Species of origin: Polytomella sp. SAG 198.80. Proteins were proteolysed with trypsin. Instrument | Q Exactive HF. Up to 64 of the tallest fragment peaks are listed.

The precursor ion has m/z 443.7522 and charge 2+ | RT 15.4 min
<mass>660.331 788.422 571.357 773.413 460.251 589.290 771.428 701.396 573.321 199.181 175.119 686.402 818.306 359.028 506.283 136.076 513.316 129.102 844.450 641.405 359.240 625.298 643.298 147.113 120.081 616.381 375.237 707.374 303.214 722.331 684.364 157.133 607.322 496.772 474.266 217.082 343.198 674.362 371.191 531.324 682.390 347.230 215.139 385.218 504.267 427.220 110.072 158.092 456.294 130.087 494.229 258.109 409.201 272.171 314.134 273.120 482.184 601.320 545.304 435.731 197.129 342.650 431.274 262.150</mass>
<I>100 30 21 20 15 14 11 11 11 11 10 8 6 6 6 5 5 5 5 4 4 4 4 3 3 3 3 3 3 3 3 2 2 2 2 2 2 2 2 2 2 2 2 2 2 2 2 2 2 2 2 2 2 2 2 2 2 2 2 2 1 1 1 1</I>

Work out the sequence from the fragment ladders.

The neutral mass calculated from the precursor m/z 443.7522 and charge 2+ is 885.490 Da.

The y series goes from the C-terminus, and its starting value is water plus a proton (19.018):
y1 175.119: +156.101 = R
y(n) 460.251: +285.132 = a gap that fits E + R, or V + W (order open)
y(n) 589.290: +129.039 = E
y(n) 660.331: +71.041 = A
y(n) 773.413: +113.082 = L/I
Delta (MH+ - last y): 113.08 = L/I

These singly charged ions give only part of the sequence: LLAE{285.132}R. Leu and Ile weigh the same, so both are written L.

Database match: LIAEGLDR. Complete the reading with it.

285.132 = GLD (calculated 285.132)
The whole peptide comes to 885.492 Da, against 885.490 measured.

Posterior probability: 0.99
Ions assigned:
ion	m/z
y1-NH3	158.092
y1	175.119
a2	199.181
internal AEG	258.109
y2-NH3	273.120
internal IAEG	371.191
y3-H2O	385.218
y4	460.251
y5	589.290
y6-NH3	643.298
y6	660.331
y7	773.413